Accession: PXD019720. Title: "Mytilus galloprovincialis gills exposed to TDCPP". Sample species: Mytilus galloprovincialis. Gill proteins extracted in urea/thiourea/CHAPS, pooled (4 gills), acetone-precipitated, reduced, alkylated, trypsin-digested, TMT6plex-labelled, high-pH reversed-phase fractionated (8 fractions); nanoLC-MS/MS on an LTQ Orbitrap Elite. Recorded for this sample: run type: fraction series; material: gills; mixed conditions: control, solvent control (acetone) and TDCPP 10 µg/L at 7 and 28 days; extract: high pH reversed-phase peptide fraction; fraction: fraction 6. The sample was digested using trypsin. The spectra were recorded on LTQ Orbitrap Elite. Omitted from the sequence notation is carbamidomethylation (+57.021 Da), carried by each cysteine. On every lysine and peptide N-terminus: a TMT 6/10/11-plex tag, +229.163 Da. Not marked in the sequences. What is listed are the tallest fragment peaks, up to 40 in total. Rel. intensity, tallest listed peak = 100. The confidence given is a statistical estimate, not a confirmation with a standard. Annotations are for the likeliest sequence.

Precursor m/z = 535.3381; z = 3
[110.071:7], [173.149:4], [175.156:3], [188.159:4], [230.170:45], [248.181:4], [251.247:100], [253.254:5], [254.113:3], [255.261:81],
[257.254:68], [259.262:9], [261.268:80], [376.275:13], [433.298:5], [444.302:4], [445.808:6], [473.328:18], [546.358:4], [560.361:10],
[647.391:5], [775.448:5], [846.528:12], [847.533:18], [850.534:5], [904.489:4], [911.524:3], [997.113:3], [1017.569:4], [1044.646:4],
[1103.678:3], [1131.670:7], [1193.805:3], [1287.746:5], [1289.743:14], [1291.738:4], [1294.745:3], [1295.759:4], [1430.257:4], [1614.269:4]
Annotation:
whole tag	230.17
y1	376.28
y2	473.33
y3	560.36
y4	647.39
y5	775.45
y6	904.49
y7	1017.57
b5	1044.65
a6	1103.68
b6	1131.67
Candidate sequences:
* KLEQSSPK, 0.90
Modified residues: only the fixed ones
Calculated monoisotopic mass: 1602.9913 Da
Explained intensity: 20%
Protein: Microtubule-associated protein (MGAL_10B025364, A0A8B6F2Y5)